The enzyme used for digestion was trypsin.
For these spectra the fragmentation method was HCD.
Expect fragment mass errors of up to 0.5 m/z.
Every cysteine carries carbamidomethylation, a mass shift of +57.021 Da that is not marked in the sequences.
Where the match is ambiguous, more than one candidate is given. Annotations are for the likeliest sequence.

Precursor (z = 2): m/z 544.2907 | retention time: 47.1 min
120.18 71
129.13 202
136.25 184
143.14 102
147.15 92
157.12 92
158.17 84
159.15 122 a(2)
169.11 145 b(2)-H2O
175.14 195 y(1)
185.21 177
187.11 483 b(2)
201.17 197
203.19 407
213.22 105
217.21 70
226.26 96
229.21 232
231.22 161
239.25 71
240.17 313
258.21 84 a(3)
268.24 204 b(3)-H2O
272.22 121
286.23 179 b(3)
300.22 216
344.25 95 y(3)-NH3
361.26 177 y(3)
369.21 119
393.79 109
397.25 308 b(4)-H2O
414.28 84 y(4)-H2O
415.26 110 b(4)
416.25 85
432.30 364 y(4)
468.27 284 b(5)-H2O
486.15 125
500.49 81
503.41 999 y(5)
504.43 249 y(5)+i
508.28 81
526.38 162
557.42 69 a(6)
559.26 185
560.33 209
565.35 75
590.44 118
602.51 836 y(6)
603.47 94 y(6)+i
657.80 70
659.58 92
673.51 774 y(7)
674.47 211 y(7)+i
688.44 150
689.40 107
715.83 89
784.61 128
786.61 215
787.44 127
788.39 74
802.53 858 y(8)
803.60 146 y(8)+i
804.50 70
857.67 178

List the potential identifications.
- EGVEAVAASVR, probability 0.99